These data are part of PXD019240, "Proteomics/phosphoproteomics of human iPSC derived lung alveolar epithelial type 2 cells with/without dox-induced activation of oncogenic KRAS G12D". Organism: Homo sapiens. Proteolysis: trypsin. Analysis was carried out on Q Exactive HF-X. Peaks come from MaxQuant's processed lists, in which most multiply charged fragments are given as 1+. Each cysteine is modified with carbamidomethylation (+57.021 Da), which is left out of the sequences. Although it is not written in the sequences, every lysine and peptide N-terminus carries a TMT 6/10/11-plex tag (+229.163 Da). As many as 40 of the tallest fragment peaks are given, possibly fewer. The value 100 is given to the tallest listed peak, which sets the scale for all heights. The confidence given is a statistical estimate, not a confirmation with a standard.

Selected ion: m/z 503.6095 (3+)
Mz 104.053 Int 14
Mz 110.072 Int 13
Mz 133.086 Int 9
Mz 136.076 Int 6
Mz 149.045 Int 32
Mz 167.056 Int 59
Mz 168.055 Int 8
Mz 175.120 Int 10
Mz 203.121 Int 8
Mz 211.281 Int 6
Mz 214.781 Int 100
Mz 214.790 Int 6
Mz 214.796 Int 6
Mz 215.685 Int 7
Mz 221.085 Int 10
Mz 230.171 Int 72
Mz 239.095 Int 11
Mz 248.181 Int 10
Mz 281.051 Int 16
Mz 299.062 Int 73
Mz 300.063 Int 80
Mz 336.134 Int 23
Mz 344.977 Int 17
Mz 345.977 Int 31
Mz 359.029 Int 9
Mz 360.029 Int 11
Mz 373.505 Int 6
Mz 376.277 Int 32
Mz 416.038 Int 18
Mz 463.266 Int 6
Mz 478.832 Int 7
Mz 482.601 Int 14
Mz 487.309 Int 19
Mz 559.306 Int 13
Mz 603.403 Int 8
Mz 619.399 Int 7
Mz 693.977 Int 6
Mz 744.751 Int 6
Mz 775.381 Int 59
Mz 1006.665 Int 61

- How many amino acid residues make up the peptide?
  Length: 9 residues.

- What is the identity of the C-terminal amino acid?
  Lysine [K].

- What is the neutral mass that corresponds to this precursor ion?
  1507.807 Da, from (m/z − 1.00728) × 3.

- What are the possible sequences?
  {"SQNTDMVQK": "highly likely"}

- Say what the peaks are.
  immonium M 104.05; whole tag 230.17; y1 376.28; y2-NH3 487.31; b3 559.31; y3 603.40; b5 775.38

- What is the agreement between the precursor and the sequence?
  Taking 503.6096 as the calculated m/z, the error equals -0.2 ppm.